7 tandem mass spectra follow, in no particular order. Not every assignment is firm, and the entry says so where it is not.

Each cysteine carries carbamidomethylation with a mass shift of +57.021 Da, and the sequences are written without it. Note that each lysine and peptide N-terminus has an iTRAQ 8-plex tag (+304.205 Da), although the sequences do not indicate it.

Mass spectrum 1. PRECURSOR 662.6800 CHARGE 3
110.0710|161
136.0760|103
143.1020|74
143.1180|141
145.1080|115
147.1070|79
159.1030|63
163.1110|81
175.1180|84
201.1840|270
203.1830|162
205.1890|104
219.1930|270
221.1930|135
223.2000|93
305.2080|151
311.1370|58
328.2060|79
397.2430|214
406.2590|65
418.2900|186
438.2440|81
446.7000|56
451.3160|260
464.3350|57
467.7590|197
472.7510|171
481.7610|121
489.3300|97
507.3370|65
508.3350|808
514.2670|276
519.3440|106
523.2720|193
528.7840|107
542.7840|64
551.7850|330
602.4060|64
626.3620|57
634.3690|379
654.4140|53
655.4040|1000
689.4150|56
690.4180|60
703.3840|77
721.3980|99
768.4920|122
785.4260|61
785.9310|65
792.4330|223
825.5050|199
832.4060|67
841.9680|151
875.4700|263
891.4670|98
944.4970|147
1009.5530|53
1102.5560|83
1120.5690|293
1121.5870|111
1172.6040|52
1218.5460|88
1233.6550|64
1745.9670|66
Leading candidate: TLDSAT[+79.9663]STGIFGK [0.80]; alternatively TLDSATS[+79.9663]TGIFGK [0.15]
The fragments leave the site open.
Assignments for the leading candidate:
110.0710|161 [?]
136.0760|103 [?]
143.1020|74 [?]
143.1180|141 [?]
145.1080|115 [?]
147.1070|79 [?]
159.1030|63 [?]
163.1110|81 [?]
175.1180|84 [?]
201.1840|270 [?]
203.1830|162 [?]
205.1890|104 [?]
219.1930|270 [?]
221.1930|135 [?]
223.2000|93 [?]
305.2080|151 [?]
311.1370|58 [?]
328.2060|79 [y3^2]
397.2430|214 [?]
406.2590|65 [b1]
418.2900|186 [?]
438.2440|81 [?]
446.7000|56 [?]
451.3160|260 [y1]
464.3350|57 [?]
467.7590|197 [?]
472.7510|171 [?]
481.7610|121 [?]
489.3300|97 [?]
507.3370|65 [?]
508.3350|808 [y2]
514.2670|276 [?]
519.3440|106 [b2]
523.2720|193 [?]
528.7840|107 [?]
542.7840|64 [?]
551.7850|330 [?]
602.4060|64 [?]
626.3620|57 [?]
634.3690|379 [b3]
654.4140|53 [?]
655.4040|1000 [y3]
689.4150|56 [?]
690.4180|60 [?]
703.3840|77 [b4-H2O]
721.3980|99 [b4]
768.4920|122 [y4]
785.4260|61 [?]
785.9310|65 [?]
792.4330|223 [b5]
825.5050|199 [y5]
832.4060|67 [?]
841.9680|151 [?]
875.4700|263 [b6-H3PO4]
891.4670|98 [?]
944.4970|147 [?]
1009.5530|53 [?]
1102.5560|83 [?]
1120.5690|293 [b9-H3PO4]
1121.5870|111 [?]
1172.6040|52 [?]
1218.5460|88 [b9]
1233.6550|64 [b10-H3PO4]
1745.9670|66 [?]

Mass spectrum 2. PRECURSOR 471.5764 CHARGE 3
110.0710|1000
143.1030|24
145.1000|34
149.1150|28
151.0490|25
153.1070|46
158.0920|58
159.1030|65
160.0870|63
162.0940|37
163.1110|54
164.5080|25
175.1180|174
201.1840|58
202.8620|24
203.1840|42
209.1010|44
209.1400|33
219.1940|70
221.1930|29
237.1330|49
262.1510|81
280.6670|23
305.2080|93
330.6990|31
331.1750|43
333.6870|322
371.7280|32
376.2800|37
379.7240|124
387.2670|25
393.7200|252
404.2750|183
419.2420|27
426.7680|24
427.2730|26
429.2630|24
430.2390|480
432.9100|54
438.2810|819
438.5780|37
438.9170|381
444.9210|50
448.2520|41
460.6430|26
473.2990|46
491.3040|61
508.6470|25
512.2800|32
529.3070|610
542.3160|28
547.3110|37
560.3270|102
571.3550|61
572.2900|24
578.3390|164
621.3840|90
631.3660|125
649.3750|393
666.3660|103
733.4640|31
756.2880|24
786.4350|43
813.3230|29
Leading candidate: VSSAHVVS[+79.9663]SR [0.80]; alternatively VSSAHVVSS[+79.9663]R [0.15]
The fragments leave the site open.
Assignments for the leading candidate:
110.0710|1000 [imm H]
143.1030|24 [?]
145.1000|34 [?]
149.1150|28 [?]
151.0490|25 [?]
153.1070|46 [?]
158.0920|58 [y1-NH3]
159.1030|65 [?]
160.0870|63 [?]
162.0940|37 [?]
163.1110|54 [?]
164.5080|25 [?]
175.1180|174 [y1]
201.1840|58 [?]
202.8620|24 [?]
203.1840|42 [?]
209.1010|44 [int AH]
209.1400|33 [?]
219.1940|70 [?]
221.1930|29 [?]
237.1330|49 [int HV]
262.1510|81 [y2]
280.6670|23 [?]
305.2080|93 [whole tag]
330.6990|31 [?]
331.1750|43 [y3-H3PO4]
333.6870|322 [y6-H3PO4^2]
371.7280|32 [?]
376.2800|37 [a1]
379.7240|124 [?]
387.2670|25 [?]
393.7200|252 [b5^2]
404.2750|183 [b1]
419.2420|27 [?]
426.7680|24 [?]
427.2730|26 [?]
429.2630|24 [?]
430.2390|480 [y4-H3PO4]
432.9100|54 [?]
438.2810|819 [?]
438.5780|37 [?]
438.9170|381 [precursor-H3PO4^3]
444.9210|50 [?]
448.2520|41 [?]
460.6430|26 [?]
473.2990|46 [b2-H2O]
491.3040|61 [b2]
508.6470|25 [?]
512.2800|32 [?]
529.3070|610 [y5-H3PO4]
542.3160|28 [?]
547.3110|37 [?]
560.3270|102 [b3-H2O]
571.3550|61 [?]
572.2900|24 [?]
578.3390|164 [b3]
621.3840|90 [a4]
631.3660|125 [b4-H2O]
649.3750|393 [b4]
666.3660|103 [y6-H3PO4]
733.4640|31 [?]
756.2880|24 [?]
786.4350|43 [b5]
813.3230|29 [?]

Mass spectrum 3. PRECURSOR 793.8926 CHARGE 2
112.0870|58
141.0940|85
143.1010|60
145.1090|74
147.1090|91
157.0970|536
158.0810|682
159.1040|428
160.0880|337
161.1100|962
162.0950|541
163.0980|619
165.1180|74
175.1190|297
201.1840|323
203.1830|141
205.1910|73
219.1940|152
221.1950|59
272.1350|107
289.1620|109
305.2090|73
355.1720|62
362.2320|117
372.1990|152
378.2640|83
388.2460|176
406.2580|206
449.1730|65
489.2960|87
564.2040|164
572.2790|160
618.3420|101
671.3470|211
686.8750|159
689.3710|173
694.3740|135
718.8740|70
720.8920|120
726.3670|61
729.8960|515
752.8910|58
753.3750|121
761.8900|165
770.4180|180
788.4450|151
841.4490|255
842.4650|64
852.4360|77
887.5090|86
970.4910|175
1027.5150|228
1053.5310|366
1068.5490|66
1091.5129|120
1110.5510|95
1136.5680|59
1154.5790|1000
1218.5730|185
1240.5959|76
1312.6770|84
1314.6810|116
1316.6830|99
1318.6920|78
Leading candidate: TM[+15.9949]EAVVAEM[+15.9949]NR [0.90]
Assignments:
112.0870|58 [imm R-NH3]
141.0940|85 [?]
143.1010|60 [?]
145.1090|74 [?]
147.1090|91 [?]
157.0970|536 [?]
158.0810|682 [?]
159.1040|428 [?]
160.0880|337 [?]
161.1100|962 [?]
162.0950|541 [?]
163.0980|619 [?]
165.1180|74 [?]
175.1190|297 [y1]
201.1840|323 [?]
203.1830|141 [?]
205.1910|73 [?]
219.1940|152 [?]
221.1950|59 [?]
272.1350|107 [y2-NH3]
289.1620|109 [y2]
305.2090|73 [?]
355.1720|62 [?]
362.2320|117 [?]
372.1990|152 [y3-CH4SO]
378.2640|83 [a1]
388.2460|176 [?]
406.2580|206 [b1]
449.1730|65 [?]
489.2960|87 [b2-CH4SO]
564.2040|164 [?]
572.2790|160 [y5-CH4SO]
618.3420|101 [b3-CH4SO]
671.3470|211 [y6-CH4SO]
686.8750|159 [?]
689.3710|173 [?]
694.3740|135 [?]
718.8740|70 [?]
720.8920|120 [?]
726.3670|61 [?]
729.8960|515 [?]
752.8910|58 [?]
753.3750|121 [b4]
761.8900|165 [precursor-CH4SO^2]
770.4180|180 [y7-CH4SO]
788.4450|151 [b5-CH4SO]
841.4490|255 [y8-CH4SO]
842.4650|64 [?]
852.4360|77 [b5]
887.5090|86 [b6-CH4SO]
970.4910|175 [y9-CH4SO]
1027.5150|228 [?]
1053.5310|366 [?]
1068.5490|66 [?]
1091.5129|120 [?]
1110.5510|95 [?]
1136.5680|59 [?]
1154.5790|1000 [?]
1218.5730|185 [?]
1240.5959|76 [?]
1312.6770|84 [?]
1314.6810|116 [?]
1316.6830|99 [?]
1318.6920|78 [?]

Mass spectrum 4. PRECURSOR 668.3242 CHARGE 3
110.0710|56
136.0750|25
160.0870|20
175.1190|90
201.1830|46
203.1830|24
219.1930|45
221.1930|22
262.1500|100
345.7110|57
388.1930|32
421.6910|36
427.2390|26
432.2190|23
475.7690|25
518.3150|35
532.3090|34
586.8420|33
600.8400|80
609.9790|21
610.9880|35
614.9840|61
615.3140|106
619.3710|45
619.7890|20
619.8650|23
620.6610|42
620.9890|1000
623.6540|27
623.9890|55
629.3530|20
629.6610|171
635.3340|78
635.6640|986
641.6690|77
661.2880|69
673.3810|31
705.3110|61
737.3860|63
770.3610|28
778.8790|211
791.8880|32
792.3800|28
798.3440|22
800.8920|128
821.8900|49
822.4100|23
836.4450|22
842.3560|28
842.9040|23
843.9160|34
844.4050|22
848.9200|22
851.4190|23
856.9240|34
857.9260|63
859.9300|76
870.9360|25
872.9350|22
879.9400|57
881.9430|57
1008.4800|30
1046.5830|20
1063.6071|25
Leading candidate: GATRYPLHGSETS[+79.9663]SR [0.70]; alternatively GATRYPLHGSET[+79.9663]SSR [0.20]
The fragments leave the site open.
Assignments for the leading candidate:
110.0710|56 [imm H]
136.0750|25 [imm Y]
160.0870|20 [?]
175.1190|90 [y1]
201.1830|46 [?]
203.1830|24 [?]
219.1930|45 [?]
221.1930|22 [?]
262.1500|100 [y2]
345.7110|57 [b4^2]
388.1930|32 [?]
421.6910|36 [y8-H3PO4^2]
427.2390|26 [b5^2]
432.2190|23 [y4-H3PO4]
475.7690|25 [b6^2]
518.3150|35 [?]
532.3090|34 [b7^2]
586.8420|33 [?]
600.8400|80 [b8^2]
609.9790|21 [?]
610.9880|35 [?]
614.9840|61 [?]
615.3140|106 [?]
619.3710|45 [?]
619.7890|20 [?]
619.8650|23 [?]
620.6610|42 [?]
620.9890|1000 [?]
623.6540|27 [?]
623.9890|55 [?]
629.3530|20 [b9^2]
629.6610|171 [?]
635.3340|78 [?]
635.6640|986 [precursor-H3PO4^3]
641.6690|77 [?]
661.2880|69 [?]
673.3810|31 [b4-NH3]
705.3110|61 [y7-H3PO4]
737.3860|63 [b11^2]
770.3610|28 [?]
778.8790|211 [?]
791.8880|32 [?]
792.3800|28 [?]
798.3440|22 [?]
800.8920|128 [?]
821.8900|49 [?]
822.4100|23 [b13-H3PO4^2]
836.4450|22 [b5-NH3]
842.3560|28 [y8-H3PO4]
842.9040|23 [?]
843.9160|34 [?]
844.4050|22 [?]
848.9200|22 [?]
851.4190|23 [?]
856.9240|34 [?]
857.9260|63 [?]
859.9300|76 [?]
870.9360|25 [?]
872.9350|22 [?]
879.9400|57 [?]
881.9430|57 [?]
1008.4800|30 [?]
1046.5830|20 [b7-NH3]
1063.6071|25 [b7]

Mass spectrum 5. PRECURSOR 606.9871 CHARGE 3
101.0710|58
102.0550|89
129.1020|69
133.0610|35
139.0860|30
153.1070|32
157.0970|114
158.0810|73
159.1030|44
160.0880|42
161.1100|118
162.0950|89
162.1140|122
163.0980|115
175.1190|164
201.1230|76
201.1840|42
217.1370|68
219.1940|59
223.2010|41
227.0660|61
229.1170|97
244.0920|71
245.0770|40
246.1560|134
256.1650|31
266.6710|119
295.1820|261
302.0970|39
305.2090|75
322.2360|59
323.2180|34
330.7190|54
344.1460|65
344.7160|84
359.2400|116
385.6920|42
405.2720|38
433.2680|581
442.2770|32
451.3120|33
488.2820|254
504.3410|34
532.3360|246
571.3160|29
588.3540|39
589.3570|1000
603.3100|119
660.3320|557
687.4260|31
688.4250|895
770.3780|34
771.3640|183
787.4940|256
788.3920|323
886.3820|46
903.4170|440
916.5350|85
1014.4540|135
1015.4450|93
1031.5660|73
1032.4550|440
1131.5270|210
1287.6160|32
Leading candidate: QVGVVEDQGDEIAR [0.99]
Assignments:
101.0710|58 [imm Q]
102.0550|89 [imm E]
129.1020|69 [int VG-CO]
133.0610|35 [?]
139.0860|30 [?]
153.1070|32 [?]
157.0970|114 [int VG]
158.0810|73 [?]
159.1030|44 [?]
160.0880|42 [?]
161.1100|118 [?]
162.0950|89 [?]
162.1140|122 [?]
163.0980|115 [?]
175.1190|164 [y1]
201.1230|76 [int VE-CO]
201.1840|42 [?]
217.1370|68 [?]
219.1940|59 [?]
223.2010|41 [?]
227.0660|61 [int ED-H2O]
229.1170|97 [int VE]
244.0920|71 [int DQ]
245.0770|40 [int ED]
246.1560|134 [y2]
256.1650|31 [int VGV]
266.6710|119 [?]
295.1820|261 [?]
302.0970|39 [int GDE]
305.2090|75 [?]
322.2360|59 [?]
323.2180|34 [?]
330.7190|54 [?]
344.1460|65 [int VED]
344.7160|84 [?]
359.2400|116 [y3]
385.6920|42 [y7-H2O^2]
405.2720|38 [a1]
433.2680|581 [b1]
442.2770|32 [?]
451.3120|33 [?]
488.2820|254 [y4]
504.3410|34 [a2]
532.3360|246 [b2]
571.3160|29 [?]
588.3540|39 [?]
589.3570|1000 [b3]
603.3100|119 [y5]
660.3320|557 [y6]
687.4260|31 [?]
688.4250|895 [b4]
770.3780|34 [y7-H2O]
771.3640|183 [y7-NH3]
787.4940|256 [b5]
788.3920|323 [y7]
886.3820|46 [y8-NH3]
903.4170|440 [y8]
916.5350|85 [b6]
1014.4540|135 [y9-H2O]
1015.4450|93 [y9-NH3]
1031.5660|73 [b7]
1032.4550|440 [y9]
1131.5270|210 [y10]
1287.6160|32 [y12]

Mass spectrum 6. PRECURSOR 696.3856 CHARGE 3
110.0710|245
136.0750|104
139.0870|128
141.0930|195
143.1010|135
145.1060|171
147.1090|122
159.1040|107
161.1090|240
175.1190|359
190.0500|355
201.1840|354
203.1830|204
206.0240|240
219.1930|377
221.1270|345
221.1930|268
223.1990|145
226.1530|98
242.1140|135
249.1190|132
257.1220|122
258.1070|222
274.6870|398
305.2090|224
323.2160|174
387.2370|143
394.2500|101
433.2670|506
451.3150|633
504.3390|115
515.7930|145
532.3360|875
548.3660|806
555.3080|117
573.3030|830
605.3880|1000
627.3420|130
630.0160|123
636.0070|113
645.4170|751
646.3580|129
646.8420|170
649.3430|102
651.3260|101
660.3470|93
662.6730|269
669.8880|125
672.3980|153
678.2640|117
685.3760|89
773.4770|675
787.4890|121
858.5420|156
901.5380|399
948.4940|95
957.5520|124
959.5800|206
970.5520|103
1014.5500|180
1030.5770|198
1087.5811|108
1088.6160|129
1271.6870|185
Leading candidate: QVIQQETAS[+79.9663]LGPK [0.98]
Assignments:
110.0710|245 [?]
136.0750|104 [?]
139.0870|128 [?]
141.0930|195 [?]
143.1010|135 [?]
145.1060|171 [?]
147.1090|122 [?]
159.1040|107 [?]
161.1090|240 [?]
175.1190|359 [?]
190.0500|355 [?]
201.1840|354 [?]
203.1830|204 [?]
206.0240|240 [?]
219.1930|377 [?]
221.1270|345 [?]
221.1930|268 [?]
223.1990|145 [?]
226.1530|98 [?]
242.1140|135 [?]
249.1190|132 [?]
257.1220|122 [int QQ]
258.1070|222 [int QE]
274.6870|398 [y2^2]
305.2090|224 [whole tag]
323.2160|174 [?]
387.2370|143 [?]
394.2500|101 [y5-H3PO4^2]
433.2670|506 [b1]
451.3150|633 [y1]
504.3390|115 [a2]
515.7930|145 [?]
532.3360|875 [b2]
548.3660|806 [y2]
555.3080|117 [?]
573.3030|830 [?]
605.3880|1000 [y3]
627.3420|130 [?]
630.0160|123 [?]
636.0070|113 [?]
645.4170|751 [b3]
646.3580|129 [?]
646.8420|170 [?]
649.3430|102 [?]
651.3260|101 [?]
660.3470|93 [?]
662.6730|269 [?]
669.8880|125 [?]
672.3980|153 [?]
678.2640|117 [?]
685.3760|89 [?]
773.4770|675 [b4]
787.4890|121 [y5-H3PO4]
858.5420|156 [?]
901.5380|399 [b5]
948.4940|95 [?]
957.5520|124 [?]
959.5800|206 [y7-H3PO4]
970.5520|103 [?]
1014.5500|180 [?]
1030.5770|198 [b6]
1087.5811|108 [?]
1088.6160|129 [y8-H3PO4]
1271.6870|185 [b9-H3PO4]

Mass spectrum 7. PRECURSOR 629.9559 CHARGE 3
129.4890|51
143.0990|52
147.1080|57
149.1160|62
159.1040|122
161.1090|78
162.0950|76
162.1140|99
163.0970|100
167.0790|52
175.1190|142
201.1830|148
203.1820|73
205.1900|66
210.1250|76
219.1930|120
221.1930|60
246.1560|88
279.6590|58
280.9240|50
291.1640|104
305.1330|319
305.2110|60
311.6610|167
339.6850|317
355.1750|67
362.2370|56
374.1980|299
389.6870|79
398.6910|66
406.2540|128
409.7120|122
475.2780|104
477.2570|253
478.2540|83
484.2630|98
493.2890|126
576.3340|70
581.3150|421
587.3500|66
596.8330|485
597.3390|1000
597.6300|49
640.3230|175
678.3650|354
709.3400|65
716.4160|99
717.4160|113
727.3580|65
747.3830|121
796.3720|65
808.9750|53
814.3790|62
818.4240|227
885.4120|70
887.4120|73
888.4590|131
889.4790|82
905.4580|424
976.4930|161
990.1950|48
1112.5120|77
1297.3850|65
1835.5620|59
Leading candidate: TSM[+15.9949]SSASAS[+79.9663]PPTHAR [0.99]
Assignments:
129.4890|51 [?]
143.0990|52 [?]
147.1080|57 [?]
149.1160|62 [?]
159.1040|122 [?]
161.1090|78 [?]
162.0950|76 [?]
162.1140|99 [?]
163.0970|100 [?]
167.0790|52 [?]
175.1190|142 [y1]
201.1830|148 [?]
203.1820|73 [?]
205.1900|66 [?]
210.1250|76 [?]
219.1930|120 [?]
221.1930|60 [?]
246.1560|88 [y2]
279.6590|58 [?]
280.9240|50 [?]
291.1640|104 [y5^2]
305.1330|319 [?]
305.2110|60 [whole tag]
311.6610|167 [?]
339.6850|317 [y6^2]
355.1750|67 [?]
362.2370|56 [?]
374.1980|299 [y7-H3PO4^2]
389.6870|79 [?]
398.6910|66 [?]
406.2540|128 [b1]
409.7120|122 [y8-H3PO4^2]
475.2780|104 [b2-H2O]
477.2570|253 [?]
478.2540|83 [?]
484.2630|98 [y4]
493.2890|126 [b2]
576.3340|70 [?]
581.3150|421 [y5]
587.3500|66 [?]
596.8330|485 [?]
597.3390|1000 [?]
597.6300|49 [?]
640.3230|175 [b3]
678.3650|354 [y6]
709.3400|65 [b4-H2O]
716.4160|99 [?]
717.4160|113 [?]
727.3580|65 [b4]
747.3830|121 [y7-H3PO4]
796.3720|65 [b5-H2O]
808.9750|53 [?]
814.3790|62 [b5]
818.4240|227 [y8-H3PO4]
885.4120|70 [b6]
887.4120|73 [?]
888.4590|131 [?]
889.4790|82 [?]
905.4580|424 [y9-H3PO4]
976.4930|161 [y10-H3PO4]
990.1950|48 [?]
1112.5120|77 [b9-H3PO4]
1297.3850|65 [?]
1835.5620|59 [?]

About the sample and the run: This sample is of Phaeodactylum tricornutum origin. Digestion was done with trypsin. Instrument: LTQ Orbitrap Velos.